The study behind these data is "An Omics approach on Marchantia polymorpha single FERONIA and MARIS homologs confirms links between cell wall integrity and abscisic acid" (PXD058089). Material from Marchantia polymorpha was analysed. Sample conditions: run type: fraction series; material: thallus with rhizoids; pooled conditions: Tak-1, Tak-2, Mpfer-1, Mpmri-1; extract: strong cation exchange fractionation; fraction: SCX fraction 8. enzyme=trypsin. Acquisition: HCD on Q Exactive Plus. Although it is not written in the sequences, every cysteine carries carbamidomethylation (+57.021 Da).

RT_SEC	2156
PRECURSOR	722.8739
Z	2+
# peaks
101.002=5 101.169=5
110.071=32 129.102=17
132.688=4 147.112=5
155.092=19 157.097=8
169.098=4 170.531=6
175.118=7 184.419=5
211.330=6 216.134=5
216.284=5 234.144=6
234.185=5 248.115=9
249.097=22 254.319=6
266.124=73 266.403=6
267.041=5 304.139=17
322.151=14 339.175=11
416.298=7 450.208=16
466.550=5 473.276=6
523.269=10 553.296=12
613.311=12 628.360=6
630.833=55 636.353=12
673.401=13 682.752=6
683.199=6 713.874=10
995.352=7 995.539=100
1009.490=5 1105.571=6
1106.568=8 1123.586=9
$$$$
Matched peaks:
mz,ion
110.071,imm H
129.102,y1-H2O
147.112,y1
157.097,a2
216.134,y2-H2O
234.144,y2
266.124,internal HQ
304.139,b3-H2O
322.151,b3
450.208,b4
473.276,internal PYVL
523.269,y5
553.296,y10-H2O++
630.833,y11++
636.353,y6
713.874,p-H2O++
995.539,y9
1105.571,y10-H2O
1106.568,y10-NH3
1123.586,y10
Ranked matches: {"SPHQPYVLSTTSK": "99%"}
Elemental formula: C64H101N17O21 | Theoretical neutral mass: 1443.7358 Da | Bond coverage: 7 of 12 | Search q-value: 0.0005 | Protein's organism: Marchantia polymorpha | Order not fixed by the main ion series: S1-P2, P5-V7, S9-T11